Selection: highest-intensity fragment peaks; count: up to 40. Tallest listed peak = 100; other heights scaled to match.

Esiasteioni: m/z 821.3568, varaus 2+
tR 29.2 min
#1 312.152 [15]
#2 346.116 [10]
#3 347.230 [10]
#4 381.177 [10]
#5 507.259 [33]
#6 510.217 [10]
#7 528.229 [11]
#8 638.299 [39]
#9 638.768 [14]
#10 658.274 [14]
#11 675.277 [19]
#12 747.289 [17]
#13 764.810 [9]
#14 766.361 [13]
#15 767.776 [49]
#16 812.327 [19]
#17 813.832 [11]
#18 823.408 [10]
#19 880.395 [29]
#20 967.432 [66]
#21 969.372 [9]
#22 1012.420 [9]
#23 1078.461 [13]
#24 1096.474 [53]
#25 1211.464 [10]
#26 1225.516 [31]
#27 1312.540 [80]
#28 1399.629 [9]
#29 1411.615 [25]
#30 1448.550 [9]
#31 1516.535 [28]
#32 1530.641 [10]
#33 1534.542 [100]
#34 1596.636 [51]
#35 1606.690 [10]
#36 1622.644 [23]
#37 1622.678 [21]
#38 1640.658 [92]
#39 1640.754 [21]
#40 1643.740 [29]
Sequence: ETVSEESNQMC(cam)LSK, very strong
Mods: carbamidomethylation on C11 | Molecular formula: C64H108N18O28S2 | Share of listed intensity explained: 42% | Measured neutral mass: 1640.699 Da | Order taken from the database: E1-T2, L12-K14
Peak labels: 347.23 = y3+, 507.26 = y4+, 638.30 = y5+, 766.36 = y6+, 880.40 = y7+, 967.43 = y8+, 1096.47 = y9+, 1225.52 = y10+, 1312.54 = y11+, 1411.62 = y12+, 675.28 = b6+, 1078.46 = y9-H2O+, 312.15 = b3-H2O+, 528.23 = b5-H2O+

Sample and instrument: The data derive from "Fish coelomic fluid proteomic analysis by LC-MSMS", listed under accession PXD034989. The sample was digested using trypsin. Data acquired on timsTOF Pro.